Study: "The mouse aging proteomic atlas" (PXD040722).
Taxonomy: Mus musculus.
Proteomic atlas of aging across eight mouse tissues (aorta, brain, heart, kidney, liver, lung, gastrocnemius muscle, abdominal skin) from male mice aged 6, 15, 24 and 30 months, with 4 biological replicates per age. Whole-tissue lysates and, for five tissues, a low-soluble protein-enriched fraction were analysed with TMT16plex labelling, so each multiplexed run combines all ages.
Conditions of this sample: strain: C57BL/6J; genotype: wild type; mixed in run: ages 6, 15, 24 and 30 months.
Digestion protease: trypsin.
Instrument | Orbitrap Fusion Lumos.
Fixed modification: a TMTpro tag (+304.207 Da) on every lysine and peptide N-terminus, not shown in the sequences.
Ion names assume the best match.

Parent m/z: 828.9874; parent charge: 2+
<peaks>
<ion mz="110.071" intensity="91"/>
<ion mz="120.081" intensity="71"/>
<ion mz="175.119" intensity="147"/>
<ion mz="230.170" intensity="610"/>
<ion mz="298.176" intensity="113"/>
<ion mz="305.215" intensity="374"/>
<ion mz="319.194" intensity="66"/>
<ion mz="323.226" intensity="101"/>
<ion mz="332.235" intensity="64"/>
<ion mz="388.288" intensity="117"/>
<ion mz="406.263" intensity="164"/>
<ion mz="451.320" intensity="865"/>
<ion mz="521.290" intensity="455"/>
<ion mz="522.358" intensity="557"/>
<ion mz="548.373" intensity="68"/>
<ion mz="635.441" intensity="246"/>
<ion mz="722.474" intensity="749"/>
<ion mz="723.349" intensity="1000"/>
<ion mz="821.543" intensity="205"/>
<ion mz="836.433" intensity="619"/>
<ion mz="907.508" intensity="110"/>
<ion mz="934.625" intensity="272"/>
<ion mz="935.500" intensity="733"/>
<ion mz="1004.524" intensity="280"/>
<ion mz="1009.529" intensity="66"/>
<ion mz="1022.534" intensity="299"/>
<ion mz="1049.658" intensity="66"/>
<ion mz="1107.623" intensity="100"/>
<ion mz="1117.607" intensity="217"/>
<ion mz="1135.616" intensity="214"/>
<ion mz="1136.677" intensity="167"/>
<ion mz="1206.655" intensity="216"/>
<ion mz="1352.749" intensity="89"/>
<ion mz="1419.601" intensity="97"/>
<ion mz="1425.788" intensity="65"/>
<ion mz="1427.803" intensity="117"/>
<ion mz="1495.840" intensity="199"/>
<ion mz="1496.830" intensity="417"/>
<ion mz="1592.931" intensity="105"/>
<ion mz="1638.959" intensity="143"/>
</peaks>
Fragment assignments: 451.320 y1, 522.358 y2, 635.441 y3, 722.474 y4, 821.543 y5, 934.625 y6, 1049.658 y7, 1136.677 y8, 406.263 b1, 521.290 b2, 723.349 b4, 836.433 b5, 935.500 b6, 1022.534 b7, 1135.616 b8, 1206.655 b9, 1004.524 b7-18, 1117.607 b8-18, 907.508 a6, 1107.623 a8, 305.215 tag ion
Potential peptides:
#1 TN[Deamidated]SDLVSLAK | 0.99
Modifications: deamidation on N2
Molecular formula: C60[13C]14H127N13[15N]4O24
Theoretical neutral mass: 1655.9591 Da
Precursor error: +0.7 ppm
Backbone bonds with an ion: 9 of 9
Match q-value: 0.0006
Protein match: Carbonyl reductase [NADPH] 2 (Cbr2, P08074)
Position in protein: 40-49
Precursor neutral mass: 1655.960 Da
Order taken from the database: none